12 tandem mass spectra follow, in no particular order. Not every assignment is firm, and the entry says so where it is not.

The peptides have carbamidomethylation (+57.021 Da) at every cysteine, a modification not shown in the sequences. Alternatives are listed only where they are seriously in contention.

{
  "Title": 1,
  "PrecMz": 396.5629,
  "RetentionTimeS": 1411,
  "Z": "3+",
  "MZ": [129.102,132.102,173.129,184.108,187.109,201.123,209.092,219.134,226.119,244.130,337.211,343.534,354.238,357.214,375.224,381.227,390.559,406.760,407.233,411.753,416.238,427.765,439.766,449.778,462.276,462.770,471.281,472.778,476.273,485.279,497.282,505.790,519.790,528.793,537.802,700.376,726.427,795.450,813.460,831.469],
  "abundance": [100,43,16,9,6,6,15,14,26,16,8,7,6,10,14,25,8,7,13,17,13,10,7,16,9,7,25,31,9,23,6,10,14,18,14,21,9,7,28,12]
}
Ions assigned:
| m/z | ion |
|---|---|
| 132.102 | y1 +I |
| 219.134 | y2 +S |
| 831.469 | y7 |
| 416.238 | y7²⁺ |
| 472.778 | y8²⁺ +I |
| 244.130 | b2 +DK |
| 357.214 | b3 +I |
| 528.793 | b9²⁺ |
| 201.123 | y2-H2O |
| 813.460 | y7-H2O |
| 407.233 | y7-H2O²⁺ |
| 226.119 | b2-H2O |
| 411.753 | b7-H2O²⁺ |
| 476.273 | b8-H2O²⁺ |
| 519.790 | b9-H2O²⁺ |
| 390.559 | precursor-H2O³⁺ |
What it could be:
- DKIQRKAESI (prob. 90%)
Neutral mass: 1186.667 Da

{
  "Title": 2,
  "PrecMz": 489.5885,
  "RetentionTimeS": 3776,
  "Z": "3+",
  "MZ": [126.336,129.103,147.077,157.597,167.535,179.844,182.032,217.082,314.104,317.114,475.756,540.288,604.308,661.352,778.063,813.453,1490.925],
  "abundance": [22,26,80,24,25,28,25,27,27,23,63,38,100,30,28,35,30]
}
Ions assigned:
| m/z | ion |
|---|---|
| 147.077 | y2 +GA |
| 217.082 | b2 +DT |
| 813.453 | b7 |
| 475.756 | b8²⁺ +H |
| 604.308 | b11²⁺ +AGE |
What it could be:
- DTIIRVDHAGELGA (prob. 90%)
Neutral mass: 1465.744 Da

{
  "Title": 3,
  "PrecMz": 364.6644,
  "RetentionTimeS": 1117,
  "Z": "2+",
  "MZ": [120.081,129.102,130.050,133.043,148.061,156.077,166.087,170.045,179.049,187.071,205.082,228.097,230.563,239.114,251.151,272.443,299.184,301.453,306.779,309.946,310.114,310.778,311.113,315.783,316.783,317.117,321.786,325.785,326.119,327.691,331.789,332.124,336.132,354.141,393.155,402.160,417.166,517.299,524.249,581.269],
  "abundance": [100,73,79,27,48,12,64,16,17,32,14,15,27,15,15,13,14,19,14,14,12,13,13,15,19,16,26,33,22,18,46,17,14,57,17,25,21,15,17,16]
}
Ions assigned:
| m/z | ion |
|---|---|
| 148.061 | y1 +E |
| 205.082 | y2 +G |
| 354.141 | b3 +DTH |
| 524.249 | b5 +LG |
| 581.269 | b6 +G |
| 130.050 | y1-H2O |
| 187.071 | y2-H2O |
| 336.132 | b3-H2O |
What it could be:
- DTHLGGE (prob. 35%)
Neutral mass: 727.314 Da

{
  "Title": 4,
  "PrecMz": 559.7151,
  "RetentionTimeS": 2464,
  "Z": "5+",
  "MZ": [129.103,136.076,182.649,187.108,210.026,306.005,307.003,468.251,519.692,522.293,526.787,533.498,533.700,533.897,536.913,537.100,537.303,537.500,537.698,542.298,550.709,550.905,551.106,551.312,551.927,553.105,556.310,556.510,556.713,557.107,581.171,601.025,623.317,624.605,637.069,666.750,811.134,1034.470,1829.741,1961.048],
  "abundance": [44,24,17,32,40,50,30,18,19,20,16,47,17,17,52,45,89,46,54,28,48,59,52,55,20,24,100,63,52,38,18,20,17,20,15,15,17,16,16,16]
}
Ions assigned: nothing assigned
What it could be: unknown
Neutral mass: 2793.539 Da

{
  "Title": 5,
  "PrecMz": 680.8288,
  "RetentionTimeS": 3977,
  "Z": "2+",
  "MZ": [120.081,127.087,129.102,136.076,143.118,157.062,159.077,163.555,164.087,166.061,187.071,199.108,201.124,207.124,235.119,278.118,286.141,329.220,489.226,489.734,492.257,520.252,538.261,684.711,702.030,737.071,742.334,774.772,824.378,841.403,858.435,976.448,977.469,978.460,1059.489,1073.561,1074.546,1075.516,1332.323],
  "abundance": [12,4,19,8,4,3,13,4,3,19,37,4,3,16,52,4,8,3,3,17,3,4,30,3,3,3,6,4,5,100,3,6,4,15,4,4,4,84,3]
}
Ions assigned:
| m/z | ion |
|---|---|
| 520.252 | y4 |
| 978.460 | y7 +SK(gg)E |
| 489.734 | y7²⁺ |
| 1075.516 | y8 +P |
| 538.261 | y8²⁺ |
| 187.071 | b2 +DA |
| 286.141 | b3 +V |
| 841.403 | b7 |
| 824.378 | b7-NH3 |
| 159.077 | a2 |
What it could be:
- DAVPSK(gg)ELICD (prob. 70%)
Neutral mass: 1359.643 Da

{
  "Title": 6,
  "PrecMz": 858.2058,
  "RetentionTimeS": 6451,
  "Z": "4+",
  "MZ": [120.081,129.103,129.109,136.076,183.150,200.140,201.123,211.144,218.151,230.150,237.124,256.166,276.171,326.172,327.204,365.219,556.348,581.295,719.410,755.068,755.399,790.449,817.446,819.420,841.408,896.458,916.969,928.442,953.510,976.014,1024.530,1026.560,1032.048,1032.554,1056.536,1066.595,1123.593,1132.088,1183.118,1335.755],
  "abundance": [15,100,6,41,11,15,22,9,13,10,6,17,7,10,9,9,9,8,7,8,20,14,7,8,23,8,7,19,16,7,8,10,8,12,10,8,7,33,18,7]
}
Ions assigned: nothing assigned
What it could be: no peptide assigned
Neutral mass: 3428.794 Da

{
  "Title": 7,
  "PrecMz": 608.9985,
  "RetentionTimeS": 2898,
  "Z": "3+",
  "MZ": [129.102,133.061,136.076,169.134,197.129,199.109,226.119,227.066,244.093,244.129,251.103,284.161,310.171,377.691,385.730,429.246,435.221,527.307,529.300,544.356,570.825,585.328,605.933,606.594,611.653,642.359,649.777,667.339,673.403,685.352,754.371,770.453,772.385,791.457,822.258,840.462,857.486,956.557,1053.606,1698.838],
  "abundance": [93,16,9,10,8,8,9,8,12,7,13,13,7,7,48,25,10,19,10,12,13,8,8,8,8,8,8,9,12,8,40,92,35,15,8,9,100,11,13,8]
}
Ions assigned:
| m/z | ion |
|---|---|
| 956.557 | y8 |
| 1053.606 | y9 +P |
| 527.307 | y9²⁺ |
| 570.825 | y10²⁺ +S |
| 685.352 | b7 |
| 772.385 | b8 +S |
| 435.221 | b9²⁺ +P |
| 244.129 | y2-H2O |
| 642.359 | y5-NH3 |
| 667.339 | b7-H2O |
| 754.371 | b8-H2O |
| 377.691 | b8-H2O²⁺ |
What it could be:
- DVKSASPSPSPLRLQKD (prob. 60%)
Neutral mass: 1823.974 Da

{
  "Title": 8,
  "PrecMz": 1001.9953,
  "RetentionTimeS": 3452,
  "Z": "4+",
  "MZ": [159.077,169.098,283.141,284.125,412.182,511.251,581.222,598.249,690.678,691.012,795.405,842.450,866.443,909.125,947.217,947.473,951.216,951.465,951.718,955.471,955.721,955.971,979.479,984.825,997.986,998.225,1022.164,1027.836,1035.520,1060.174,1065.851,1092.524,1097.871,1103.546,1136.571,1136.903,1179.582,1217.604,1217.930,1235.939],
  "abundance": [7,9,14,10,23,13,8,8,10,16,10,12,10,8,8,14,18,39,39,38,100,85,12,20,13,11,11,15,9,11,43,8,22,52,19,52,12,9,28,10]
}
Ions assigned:
| m/z | ion |
|---|---|
| 842.450 | y15²⁺ |
| 1035.520 | y18²⁺ +PCE |
| 690.678 | y18³⁺ |
| 984.825 | y26³⁺ |
| 1027.836 | y27³⁺ +E |
| 1065.851 | y28³⁺ +N |
| 1103.546 | y29³⁺ +L |
| 1136.571 | y30³⁺ +V |
| 1179.582 | y31³⁺ +E |
| 955.471 | y34⁴⁺ +PAN |
| 284.125 | b3 +DAP |
| 598.249 | b6 +ANE |
| 581.222 | b6-NH3 |
| 159.077 | a2 |
| 283.141 | int PAN |
| 412.182 | int PANE |
| 511.251 | int PANEV |
| 691.012 | y18³⁺ isotope |
| 955.721 | y34⁴⁺ isotope |
| 955.971 | y34⁴⁺ 2nd isotope |
| 1136.903 | y30³⁺ isotope |
What it could be:
- DAPANEVLNENNQNVANKPCEPRNVTLERAARNESA (prob. 90%)
Neutral mass: 4003.952 Da

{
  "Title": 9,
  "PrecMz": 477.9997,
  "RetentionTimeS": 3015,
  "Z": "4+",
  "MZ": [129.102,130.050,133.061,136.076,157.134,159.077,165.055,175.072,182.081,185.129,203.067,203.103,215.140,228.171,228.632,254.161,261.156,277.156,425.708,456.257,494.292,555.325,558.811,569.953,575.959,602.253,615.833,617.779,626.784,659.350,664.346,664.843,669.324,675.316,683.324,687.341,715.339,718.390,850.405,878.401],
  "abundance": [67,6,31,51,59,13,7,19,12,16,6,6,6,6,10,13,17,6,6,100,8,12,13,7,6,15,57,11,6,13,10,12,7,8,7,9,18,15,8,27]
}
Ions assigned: nothing assigned
What it could be: unassigned
Neutral mass: 1907.970 Da

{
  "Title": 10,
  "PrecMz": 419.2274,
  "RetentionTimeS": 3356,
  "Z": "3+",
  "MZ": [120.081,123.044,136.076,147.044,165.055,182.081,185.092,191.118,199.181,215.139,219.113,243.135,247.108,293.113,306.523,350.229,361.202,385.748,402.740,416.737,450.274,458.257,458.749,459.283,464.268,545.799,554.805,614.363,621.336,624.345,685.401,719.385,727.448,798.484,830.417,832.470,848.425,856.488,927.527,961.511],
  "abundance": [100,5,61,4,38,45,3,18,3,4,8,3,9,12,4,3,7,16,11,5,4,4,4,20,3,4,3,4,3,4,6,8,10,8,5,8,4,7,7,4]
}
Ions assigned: nothing assigned
What it could be: unassigned
Neutral mass: 1254.660 Da

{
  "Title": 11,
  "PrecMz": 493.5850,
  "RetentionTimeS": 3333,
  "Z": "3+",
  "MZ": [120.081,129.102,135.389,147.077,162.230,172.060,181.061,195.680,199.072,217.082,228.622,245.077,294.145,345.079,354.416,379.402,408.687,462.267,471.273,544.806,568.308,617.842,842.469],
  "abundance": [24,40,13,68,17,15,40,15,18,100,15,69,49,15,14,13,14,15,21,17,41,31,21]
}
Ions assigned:
| m/z | ion |
|---|---|
| 147.077 | y1 +Q |
| 294.145 | y2 +F |
| 568.308 | y9²⁺ |
| 617.842 | y10²⁺ +V |
| 245.077 | b2 +DE |
| 408.687 | b7²⁺ |
| 217.082 | a2 |
| 120.081 | immonium F |
What it could be:
- DEVGVRCQKLFQ (prob. 90%)
Neutral mass: 1477.733 Da

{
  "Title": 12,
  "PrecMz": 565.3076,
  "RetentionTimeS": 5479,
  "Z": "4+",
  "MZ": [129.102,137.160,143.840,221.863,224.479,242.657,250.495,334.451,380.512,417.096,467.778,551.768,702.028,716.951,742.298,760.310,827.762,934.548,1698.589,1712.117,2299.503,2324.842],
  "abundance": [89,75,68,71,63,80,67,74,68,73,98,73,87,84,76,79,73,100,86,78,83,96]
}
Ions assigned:
| m/z | ion |
|---|---|
| 934.548 | y8 |
| 467.778 | y8²⁺ |
| 760.310 | b6 |
| 742.298 | b6-H2O |
What it could be:
- DSHWFSLLPVAAPPSHLKKQ (prob. 60%)
Neutral mass: 2257.201 Da

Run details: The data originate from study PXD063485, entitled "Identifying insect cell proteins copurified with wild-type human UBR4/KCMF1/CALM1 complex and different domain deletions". The sample material stems from Trichoplusia ni. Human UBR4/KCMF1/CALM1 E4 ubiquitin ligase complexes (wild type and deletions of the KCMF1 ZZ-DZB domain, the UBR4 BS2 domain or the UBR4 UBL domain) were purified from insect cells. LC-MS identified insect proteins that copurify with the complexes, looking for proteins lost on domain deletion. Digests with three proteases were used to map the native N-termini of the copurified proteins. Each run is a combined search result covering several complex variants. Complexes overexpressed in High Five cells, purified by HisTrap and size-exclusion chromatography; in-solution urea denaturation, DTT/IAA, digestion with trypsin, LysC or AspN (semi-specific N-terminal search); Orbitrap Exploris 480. Experimental condition: strain: High Five cells; material: purified recombinant human UBR4/KCMF1/CALM1 complex with copurified insect proteins; extract: HisTrap affinity and size-exclusion purification. Protein cleavage by Asp-N. Mass spectrometer: Orbitrap Exploris 480. Fragmentation method: HCD.